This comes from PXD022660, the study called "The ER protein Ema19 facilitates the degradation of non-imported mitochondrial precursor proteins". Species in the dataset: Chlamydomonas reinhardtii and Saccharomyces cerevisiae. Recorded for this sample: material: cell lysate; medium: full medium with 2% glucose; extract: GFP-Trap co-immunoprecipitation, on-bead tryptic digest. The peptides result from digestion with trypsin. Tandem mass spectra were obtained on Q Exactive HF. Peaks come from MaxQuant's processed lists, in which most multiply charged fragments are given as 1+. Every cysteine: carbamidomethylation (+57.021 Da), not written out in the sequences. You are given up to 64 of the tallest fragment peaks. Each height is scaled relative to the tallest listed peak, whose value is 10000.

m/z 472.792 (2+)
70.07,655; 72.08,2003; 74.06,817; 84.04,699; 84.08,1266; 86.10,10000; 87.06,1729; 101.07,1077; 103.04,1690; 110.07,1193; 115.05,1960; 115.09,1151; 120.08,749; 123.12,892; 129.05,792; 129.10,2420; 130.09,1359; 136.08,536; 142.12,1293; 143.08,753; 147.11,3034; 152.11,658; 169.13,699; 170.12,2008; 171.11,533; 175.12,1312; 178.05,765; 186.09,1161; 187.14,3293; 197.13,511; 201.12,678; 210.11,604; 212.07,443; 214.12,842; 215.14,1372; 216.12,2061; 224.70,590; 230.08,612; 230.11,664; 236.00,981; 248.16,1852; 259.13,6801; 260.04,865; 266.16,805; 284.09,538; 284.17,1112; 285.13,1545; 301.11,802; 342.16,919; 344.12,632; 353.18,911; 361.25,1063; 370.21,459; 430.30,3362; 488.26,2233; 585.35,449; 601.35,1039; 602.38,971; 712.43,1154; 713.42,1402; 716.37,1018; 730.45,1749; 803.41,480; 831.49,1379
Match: LTQQLITK (0.99)
PTMs: none; Molecular formula: C42H77N11O13; Calculated monoisotopic mass: 943.5702 Da; Bonds covered: 6 of 7; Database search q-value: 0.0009; Protein: Signal recognition particle receptor subunit alpha homolog (SRP101, P32916); Location: 318-325; Taxon: Saccharomyces cerevisiae; Measured neutral mass: 943.569 Da; Stretches of unproven order: Q4-L5
Annotated peaks: 74.06 = immonium T; 84.04 = immonium Q-17; 84.08 = immonium K-17; 86.10 = immonium L/I; 101.07 = immonium Q; 129.10 = y1-18; 130.09 = y1-17; 147.11 = y1; 187.14 = a2; 197.13 = b2-18; 215.14 = b2; 248.16 = y2; 361.25 = y3; 370.21 = int(QQL); 602.38 = y5; 712.43 = y6-18; 713.42 = y6-17; 730.45 = y6; 831.49 = y7